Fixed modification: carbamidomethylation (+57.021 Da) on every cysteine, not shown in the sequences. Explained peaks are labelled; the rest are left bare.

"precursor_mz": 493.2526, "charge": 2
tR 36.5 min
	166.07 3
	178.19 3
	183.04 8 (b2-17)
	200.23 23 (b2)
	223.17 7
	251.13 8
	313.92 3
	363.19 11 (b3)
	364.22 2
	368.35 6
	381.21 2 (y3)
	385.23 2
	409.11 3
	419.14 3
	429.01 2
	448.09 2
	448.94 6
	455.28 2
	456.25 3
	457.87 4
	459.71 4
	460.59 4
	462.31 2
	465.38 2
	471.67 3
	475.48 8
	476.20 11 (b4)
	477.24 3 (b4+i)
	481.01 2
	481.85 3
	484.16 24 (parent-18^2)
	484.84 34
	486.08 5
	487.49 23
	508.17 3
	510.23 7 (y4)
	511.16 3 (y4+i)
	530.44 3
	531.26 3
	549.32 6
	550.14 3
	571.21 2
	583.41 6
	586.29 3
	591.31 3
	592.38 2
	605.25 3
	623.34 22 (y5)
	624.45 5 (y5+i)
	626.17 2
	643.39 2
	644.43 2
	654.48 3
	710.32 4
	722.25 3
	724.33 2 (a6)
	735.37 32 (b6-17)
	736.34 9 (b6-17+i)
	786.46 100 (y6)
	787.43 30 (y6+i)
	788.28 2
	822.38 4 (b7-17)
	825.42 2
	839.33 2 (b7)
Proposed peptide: AQYIEFSK (confident)
PTMs: none; Explained intensity: 59%; Cleavages seen: 5 of 7; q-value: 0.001; Protein's organism: Mus musculus; Precursor neutral mass: 984.491 Da; Order not fixed by the main ion series: A1-Q2, F6-S7

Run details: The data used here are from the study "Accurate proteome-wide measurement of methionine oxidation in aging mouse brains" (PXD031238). Derived from Mus musculus. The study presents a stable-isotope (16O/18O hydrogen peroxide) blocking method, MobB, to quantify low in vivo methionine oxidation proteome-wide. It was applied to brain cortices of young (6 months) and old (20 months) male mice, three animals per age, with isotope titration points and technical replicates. Sample details: strain: C57BL/6; material: brain cortex. The digesting enzyme was trypsin. Run on Orbitrap Fusion Lumos, fragmented with CID. Low-resolution MS/MS; allow 0.5 m/z on fragment masses.